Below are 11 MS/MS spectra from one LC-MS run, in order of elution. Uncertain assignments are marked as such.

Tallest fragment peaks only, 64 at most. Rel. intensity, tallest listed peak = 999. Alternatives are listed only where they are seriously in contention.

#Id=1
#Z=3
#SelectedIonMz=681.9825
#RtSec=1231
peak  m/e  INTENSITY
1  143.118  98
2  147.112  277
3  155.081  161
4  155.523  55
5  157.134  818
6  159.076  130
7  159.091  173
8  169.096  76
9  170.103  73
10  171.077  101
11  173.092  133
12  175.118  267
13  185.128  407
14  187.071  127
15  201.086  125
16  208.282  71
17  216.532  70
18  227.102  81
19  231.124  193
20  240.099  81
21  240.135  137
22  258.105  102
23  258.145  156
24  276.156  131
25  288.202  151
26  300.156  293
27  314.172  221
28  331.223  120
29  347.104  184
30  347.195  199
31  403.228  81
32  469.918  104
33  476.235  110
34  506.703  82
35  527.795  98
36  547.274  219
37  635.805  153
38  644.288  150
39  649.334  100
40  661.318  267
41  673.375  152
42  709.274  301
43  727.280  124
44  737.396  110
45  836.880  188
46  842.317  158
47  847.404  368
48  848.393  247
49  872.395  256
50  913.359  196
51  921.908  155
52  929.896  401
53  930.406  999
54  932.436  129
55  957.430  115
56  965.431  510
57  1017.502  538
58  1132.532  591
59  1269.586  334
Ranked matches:
1. LADAC[Carbamidomethyl]DKHN[Deamidated]GLWNAEAEK as its M+1 isotope (fairly confident, 90%)
Calculated monoisotopic mass: 2041.9164 Da | Order not fixed by the main ion series: C5-K7, G10-L11
Peak labels: 147.112 [y1] | 276.156 [y2] | 347.195 [y3] | 476.235 [y4] | 547.274 [y5] | 661.318 [y6] | 847.404 [y7] | 1017.502 [y9] | 1132.532 [y10] | 1269.586 [y11] | 836.880 [y14++] | 872.395 [y15++] | 929.896 [y16++] | 965.431 [y17++] | 185.128 [b2] | 300.156 [b3] | 258.145 [y2-H2O] | 644.288 [y6-NH3] | 157.134 [a2] | 159.076 [AD-CO internal] | 173.092 [AE-CO internal] | 187.071 [AD internal] | 201.086 [AE internal] | 347.104 [DAC[Carbamidomethyl] internal] | 159.091 [imm W] | 930.406 [y16++ isotope]

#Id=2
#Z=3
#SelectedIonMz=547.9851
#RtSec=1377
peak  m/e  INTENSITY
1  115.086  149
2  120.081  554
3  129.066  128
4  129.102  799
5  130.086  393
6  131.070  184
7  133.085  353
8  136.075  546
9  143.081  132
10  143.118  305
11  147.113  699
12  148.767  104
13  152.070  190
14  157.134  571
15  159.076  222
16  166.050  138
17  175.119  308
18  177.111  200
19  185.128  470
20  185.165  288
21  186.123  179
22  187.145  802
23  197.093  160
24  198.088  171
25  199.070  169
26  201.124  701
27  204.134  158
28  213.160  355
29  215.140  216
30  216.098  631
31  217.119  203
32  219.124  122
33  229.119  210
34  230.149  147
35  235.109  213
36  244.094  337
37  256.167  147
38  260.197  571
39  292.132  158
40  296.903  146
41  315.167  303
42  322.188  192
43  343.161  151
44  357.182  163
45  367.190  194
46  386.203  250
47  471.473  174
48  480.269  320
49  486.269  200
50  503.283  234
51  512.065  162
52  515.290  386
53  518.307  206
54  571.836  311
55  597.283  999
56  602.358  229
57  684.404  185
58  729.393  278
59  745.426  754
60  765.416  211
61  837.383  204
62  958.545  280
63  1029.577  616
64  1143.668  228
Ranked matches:
1. IASQVIANVGGKENIK as its M+1 isotope (confident, 99%)
Calculated monoisotopic mass: 1639.9257 Da | Order not fixed by the main ion series: I1-A2, S3-V5, N8-V9, G10-K12, E13-N14
Peak labels: 147.113 [y1] | 260.197 [y2] | 503.283 [y4] | 745.426 [y7] | 958.545 [y9] | 1029.577 [y10] | 515.290 [y10++] | 571.836 [y11++] | 185.128 [b2] | 129.102 [y1-H2O] | 130.086 [y1-NH3] | 157.134 [a2] | 315.167 [SQV internal] | 386.203 [ASQV internal]

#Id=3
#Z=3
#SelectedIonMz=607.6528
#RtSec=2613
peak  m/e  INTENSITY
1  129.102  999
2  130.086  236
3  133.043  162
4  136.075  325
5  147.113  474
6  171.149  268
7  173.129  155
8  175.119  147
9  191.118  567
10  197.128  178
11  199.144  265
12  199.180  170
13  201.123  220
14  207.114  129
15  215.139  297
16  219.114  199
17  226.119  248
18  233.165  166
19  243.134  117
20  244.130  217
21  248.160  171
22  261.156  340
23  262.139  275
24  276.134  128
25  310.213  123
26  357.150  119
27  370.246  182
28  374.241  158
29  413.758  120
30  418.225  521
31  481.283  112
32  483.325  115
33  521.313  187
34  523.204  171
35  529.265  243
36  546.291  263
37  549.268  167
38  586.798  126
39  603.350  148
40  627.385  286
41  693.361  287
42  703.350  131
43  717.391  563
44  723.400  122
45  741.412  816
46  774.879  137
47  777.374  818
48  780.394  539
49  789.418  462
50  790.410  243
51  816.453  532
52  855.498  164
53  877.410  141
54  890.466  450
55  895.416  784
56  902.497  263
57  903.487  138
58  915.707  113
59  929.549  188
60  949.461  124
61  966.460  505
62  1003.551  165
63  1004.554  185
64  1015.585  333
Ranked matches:
1. LKQLEEIADSFQGVDK as its M+1 isotope (confident, 99%)
Calculated monoisotopic mass: 1818.9363 Da | Order not fixed by the main ion series: L1-Q3, G13-V14
Peak labels: 147.113 [y1] | 262.139 [y2] | 418.225 [y4] | 546.291 [y5] | 693.361 [y6] | 780.394 [y7] | 895.416 [y8] | 966.460 [y9] | 370.246 [b3] | 483.325 [b4] | 741.412 [b6] | 129.102 [y1-H2O] | 130.086 [y1-NH3] | 244.130 [y2-H2O] | 529.265 [y5-NH3] | 877.410 [y8-H2O] | 233.165 [b4-H2O++] | 723.400 [b6-H2O]

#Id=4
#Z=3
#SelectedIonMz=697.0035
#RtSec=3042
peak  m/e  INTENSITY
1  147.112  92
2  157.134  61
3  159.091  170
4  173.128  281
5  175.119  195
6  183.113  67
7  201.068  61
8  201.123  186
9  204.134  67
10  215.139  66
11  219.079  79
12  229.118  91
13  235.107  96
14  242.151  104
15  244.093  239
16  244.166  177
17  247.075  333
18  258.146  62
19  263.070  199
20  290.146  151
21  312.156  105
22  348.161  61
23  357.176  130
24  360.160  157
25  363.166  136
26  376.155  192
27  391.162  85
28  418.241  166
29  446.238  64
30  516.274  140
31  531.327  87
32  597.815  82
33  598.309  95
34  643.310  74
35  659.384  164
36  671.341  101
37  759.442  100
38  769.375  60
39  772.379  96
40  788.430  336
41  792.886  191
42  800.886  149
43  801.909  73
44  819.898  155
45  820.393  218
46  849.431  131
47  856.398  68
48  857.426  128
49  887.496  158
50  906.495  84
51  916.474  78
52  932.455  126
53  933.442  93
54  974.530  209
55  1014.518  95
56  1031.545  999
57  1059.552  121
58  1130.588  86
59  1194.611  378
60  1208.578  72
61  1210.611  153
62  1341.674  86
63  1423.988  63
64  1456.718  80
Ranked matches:
1. QVTQLARSM[Oxidation]VTEYGMSDR as its M+1 isotope (doubtful, 20%)
2. FDLEEIFRNPFYMPDR (doubtful, 5%)
Another sequence also explains some of the peaks.
Peak labels (top candidate): 175.119 [y1] | 290.146 [y2] | 1031.545 [b9] | 516.274 [b9++] | 1130.588 [b10] | 856.398 [b15++] | 312.156 [b3-NH3] | 1014.518 [b9-NH3]

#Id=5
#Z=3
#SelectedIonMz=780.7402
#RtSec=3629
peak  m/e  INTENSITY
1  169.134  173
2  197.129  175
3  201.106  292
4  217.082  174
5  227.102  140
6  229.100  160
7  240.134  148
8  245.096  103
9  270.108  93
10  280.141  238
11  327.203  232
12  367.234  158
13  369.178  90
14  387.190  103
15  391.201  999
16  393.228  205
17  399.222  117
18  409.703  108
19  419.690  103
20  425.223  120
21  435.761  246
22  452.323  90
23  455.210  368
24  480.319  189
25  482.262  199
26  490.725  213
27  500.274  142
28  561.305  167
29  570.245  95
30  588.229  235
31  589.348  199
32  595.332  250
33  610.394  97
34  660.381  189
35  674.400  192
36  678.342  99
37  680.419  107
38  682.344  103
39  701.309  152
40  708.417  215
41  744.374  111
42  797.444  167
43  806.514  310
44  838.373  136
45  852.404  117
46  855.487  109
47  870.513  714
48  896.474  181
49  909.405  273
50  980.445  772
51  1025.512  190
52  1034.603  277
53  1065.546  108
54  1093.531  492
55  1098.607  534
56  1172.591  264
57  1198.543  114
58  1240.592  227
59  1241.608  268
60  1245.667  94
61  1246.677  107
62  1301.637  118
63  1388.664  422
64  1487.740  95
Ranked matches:
1. AAHLPGMC[Carbamidomethyl]AALFPMPVIGIPM[Oxidation]K as its M+2 isotope (fairly confident, 90%)
2. AAHLPGMC[Carbamidomethyl]AALFPMPVIGIP[Oxidation]MK as its M+2 isotope (doubtful, 5%)
These differ only in where the modification sits.
Calculated monoisotopic mass: 2337.1870 Da | Order not fixed by the main ion series: A1-H3, P5-M7, P13-M14, P15-V16, G18-I19, P20-K22
Peak labels (top candidate): 391.201 [y3] | 561.305 [y5] | 674.400 [y6] | 870.513 [y8] | 435.761 [y8++] | 1098.607 [y10] | 1245.667 [y11] | 280.141 [b3] | 393.228 [b4] | 678.342 [b7] | 838.373 [b8] | 419.690 [b8++] | 909.405 [b9] | 455.210 [b9++] | 980.445 [b10] | 490.725 [b10++] | 1093.531 [b11] | 1240.592 [b12] | 327.203 [y3-CH4SO] | 610.394 [y6-CH4SO] | 806.514 [y8-CH4SO] | 1034.603 [y10-CH4SO] | 169.134 [PV-CO internal] | 197.129 [PV internal] | 201.106 [PM-CO internal] | 229.100 [PM internal] | 245.096 [PM[Oxidation] internal] | 367.234 [PVIG internal] | 425.223 [PMPV internal] | 480.319 [PVIGI internal] | 588.229 [PGMC[Carbamidomethyl]AA internal] | 595.332 [PMPVIG internal] | 1246.677 [y11 isotope]

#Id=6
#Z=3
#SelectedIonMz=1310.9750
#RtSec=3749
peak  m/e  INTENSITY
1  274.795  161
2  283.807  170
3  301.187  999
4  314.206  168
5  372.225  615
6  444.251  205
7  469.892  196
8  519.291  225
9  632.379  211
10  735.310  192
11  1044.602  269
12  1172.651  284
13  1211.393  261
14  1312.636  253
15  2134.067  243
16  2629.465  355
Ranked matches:
1. TLVAN[Deamidated]GC[Carbamidomethyl]YAVAEGANM[Oxidation]PTTLEATEYLQANNILFAPGK as its M+1 isotope (tentative, 45%)
2. TLVANGC[Carbamidomethyl]YAVAEGAN[Deamidated]M[Oxidation]PTTLEATEYLQANNILFAPGK as its M+1 isotope (doubtful, 10%)
Peak labels (top candidate): 301.187 [y3] | 372.225 [y4] | 519.291 [y5] | 632.379 [y6] | 1044.602 [y10] | 1172.651 [y11] | 314.206 [b3]

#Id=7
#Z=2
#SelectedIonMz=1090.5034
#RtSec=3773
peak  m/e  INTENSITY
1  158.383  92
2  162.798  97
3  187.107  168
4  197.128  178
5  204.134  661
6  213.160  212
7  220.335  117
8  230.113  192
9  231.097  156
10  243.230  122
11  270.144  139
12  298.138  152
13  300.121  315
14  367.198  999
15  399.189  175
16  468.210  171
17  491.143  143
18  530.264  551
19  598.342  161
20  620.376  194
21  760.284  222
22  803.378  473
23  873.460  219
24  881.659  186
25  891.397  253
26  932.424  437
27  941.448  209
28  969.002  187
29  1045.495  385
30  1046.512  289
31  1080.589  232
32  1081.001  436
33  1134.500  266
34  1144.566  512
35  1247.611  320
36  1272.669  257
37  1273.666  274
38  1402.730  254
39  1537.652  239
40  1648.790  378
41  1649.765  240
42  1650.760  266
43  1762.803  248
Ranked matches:
1. ETSVDDMEKVLEC[Carbamidomethyl]IYYGK as its M+1 isotope (confident, 99%)
Calculated monoisotopic mass: 2177.9861 Da | Order not fixed by the main ion series: E1-T2, S3-V4, D5-E8, C13-I14, G17-K18
Peak labels: 204.134 [y2] | 367.198 [y3] | 530.264 [y4] | 803.378 [y6] | 932.424 [y7] | 1045.495 [y8] | 1144.566 [y9] | 1272.669 [y10] | 1762.803 [y14] | 231.097 [b2] | 1134.500 [b10] | 1649.765 [b14] | 187.107 [y2-NH3] | 300.121 [b3-H2O] | 399.189 [b4-H2O] | 760.284 [b7-H2O] | 1081.001 [parent-H2O++] | 213.160 [VL internal] | 491.143 [DDME internal] | 1273.666 [y10 isotope] | 1650.760 [b14 isotope]

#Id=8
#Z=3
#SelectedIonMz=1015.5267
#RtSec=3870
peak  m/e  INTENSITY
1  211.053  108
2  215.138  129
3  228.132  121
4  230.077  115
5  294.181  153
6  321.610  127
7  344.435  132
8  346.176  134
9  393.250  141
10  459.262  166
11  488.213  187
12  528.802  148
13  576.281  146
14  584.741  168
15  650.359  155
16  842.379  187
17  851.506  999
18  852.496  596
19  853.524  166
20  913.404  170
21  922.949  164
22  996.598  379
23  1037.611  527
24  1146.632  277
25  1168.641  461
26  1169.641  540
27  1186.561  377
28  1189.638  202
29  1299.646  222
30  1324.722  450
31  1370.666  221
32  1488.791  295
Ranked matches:
1. VGKLDIDENSDIAGQYGVMSVPTFLVFK as its M+2 isotope (fairly confident, 90%)
Calculated monoisotopic mass: 3041.5420 Da | Order not fixed by the main ion series: V1-D11, G14-Y16, G17-V18, S20-V21, P22-L25, F27-K28
Peak labels: 294.181 [y2] | 393.250 [y3] | 851.506 [y7] | 1037.611 [y9] | 1168.641 [y10] | 1324.722 [y12] | 1186.561 [b11] | 1299.646 [b12] | 1370.666 [b13] | 346.176 [PTF internal] | 459.262 [PTFL internal] | 1169.641 [y10 isotope]

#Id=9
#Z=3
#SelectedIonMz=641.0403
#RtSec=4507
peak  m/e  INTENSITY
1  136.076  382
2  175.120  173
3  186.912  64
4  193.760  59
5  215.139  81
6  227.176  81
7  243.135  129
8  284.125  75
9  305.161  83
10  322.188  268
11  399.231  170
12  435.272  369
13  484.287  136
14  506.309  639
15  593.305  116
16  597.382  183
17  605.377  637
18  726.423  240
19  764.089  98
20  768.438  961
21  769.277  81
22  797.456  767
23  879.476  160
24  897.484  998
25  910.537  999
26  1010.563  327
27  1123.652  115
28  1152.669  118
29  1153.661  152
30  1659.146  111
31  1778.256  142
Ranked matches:
1. KAGVQIEALIEYVALFR as its M+1 isotope (confident, 99%)
Calculated monoisotopic mass: 1919.0880 Da | Order not fixed by the main ion series: K1-Q5
Peak labels: 175.120 [y1] | 322.188 [y2] | 435.272 [y3] | 506.309 [y4] | 605.377 [y5] | 768.438 [y6] | 897.484 [y7] | 1010.563 [y8] | 1123.652 [y9] | 484.287 [b5] | 597.382 [b6] | 726.423 [b7] | 797.456 [b8] | 399.231 [b8++] | 910.537 [b9] | 1152.669 [b11] | 305.161 [y2-NH3] | 879.476 [y7-H2O] | 215.139 [IE-CO internal] | 227.176 [LI internal] | 243.135 [IE internal] | 136.076 [imm Y]

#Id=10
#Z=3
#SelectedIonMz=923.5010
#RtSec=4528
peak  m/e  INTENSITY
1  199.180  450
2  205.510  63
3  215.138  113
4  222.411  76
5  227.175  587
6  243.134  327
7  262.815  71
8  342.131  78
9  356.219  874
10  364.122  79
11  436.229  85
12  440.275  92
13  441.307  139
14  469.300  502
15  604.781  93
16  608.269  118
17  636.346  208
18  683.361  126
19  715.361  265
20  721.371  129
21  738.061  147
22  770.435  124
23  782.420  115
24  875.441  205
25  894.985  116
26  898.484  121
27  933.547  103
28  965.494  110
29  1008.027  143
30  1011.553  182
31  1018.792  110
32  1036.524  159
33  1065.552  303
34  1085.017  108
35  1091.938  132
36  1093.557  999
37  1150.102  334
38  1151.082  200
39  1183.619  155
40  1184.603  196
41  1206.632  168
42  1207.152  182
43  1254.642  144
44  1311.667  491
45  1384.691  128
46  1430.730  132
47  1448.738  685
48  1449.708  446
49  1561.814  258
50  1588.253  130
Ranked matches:
1. LLELIGGGPENIIHGAGDLYVTVFGGR as its M+1 isotope (confident, 99%)
Calculated monoisotopic mass: 2766.4705 Da | Order not fixed by the main ion series: P9-E10, N11-I12, G17-D18, Y20-V21, T22-V23, F24-R27
Peak labels: 436.229 [y4] | 636.346 [y6] | 898.484 [y8] | 1011.553 [y9] | 1183.619 [y11] | 1254.642 [y12] | 1311.667 [y13] | 1448.738 [y14] | 1561.814 [y15] | 894.985 [y17++] | 1008.027 [y19++] | 1036.524 [y20++] | 1093.557 [y22++] | 1150.102 [y23++] | 1206.632 [y24++] | 227.175 [b2] | 356.219 [b3] | 469.300 [b4] | 1430.730 [y14-H2O] | 199.180 [a2] | 441.307 [a4] | 215.138 [LE-CO internal] | 243.134 [LE internal]

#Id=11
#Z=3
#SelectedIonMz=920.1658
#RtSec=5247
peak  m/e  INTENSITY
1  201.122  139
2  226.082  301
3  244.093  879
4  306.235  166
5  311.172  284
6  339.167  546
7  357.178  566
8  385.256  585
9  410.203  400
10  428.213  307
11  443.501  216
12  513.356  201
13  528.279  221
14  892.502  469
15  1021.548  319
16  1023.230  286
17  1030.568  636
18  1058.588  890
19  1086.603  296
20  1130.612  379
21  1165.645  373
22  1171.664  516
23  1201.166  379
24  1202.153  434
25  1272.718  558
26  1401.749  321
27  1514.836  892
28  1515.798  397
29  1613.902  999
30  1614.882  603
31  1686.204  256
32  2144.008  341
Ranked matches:
1. ENLAASIFQAVVNQTISGLAC[Carbamidomethyl]GKPIR as its M+1 isotope (fairly confident, 90%)
Calculated monoisotopic mass: 2756.4643 Da | Order not fixed by the main ion series: E1-N2, A5-S6, I7-Q9, A10-V11, N13-Q14, S17-G22, P24-R26
Peak labels: 385.256 [y3] | 513.356 [y4] | 1058.588 [y10] | 1171.664 [y11] | 1272.718 [y12] | 1514.836 [y14] | 1613.902 [y15] | 892.502 [y17++] | 1086.603 [y20++] | 1165.645 [y22++] | 1201.166 [y23++] | 244.093 [b2] | 357.178 [b3] | 428.213 [b4] | 1021.548 [y19-NH3++] | 226.082 [b2-H2O] | 339.167 [b3-H2O] | 410.203 [b4-H2O]

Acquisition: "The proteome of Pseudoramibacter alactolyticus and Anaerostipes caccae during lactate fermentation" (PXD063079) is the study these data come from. The study covers Anaerostipes caccae and Pseudoramibacter alactolyticus. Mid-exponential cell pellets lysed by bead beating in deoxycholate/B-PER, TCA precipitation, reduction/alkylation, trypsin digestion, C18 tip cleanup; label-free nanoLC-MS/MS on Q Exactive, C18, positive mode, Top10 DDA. Experimental condition: material: cells; time: mid-exponential phase. The enzyme used for digestion was trypsin. MS2 spectra: HCD, acquired on Q Exactive.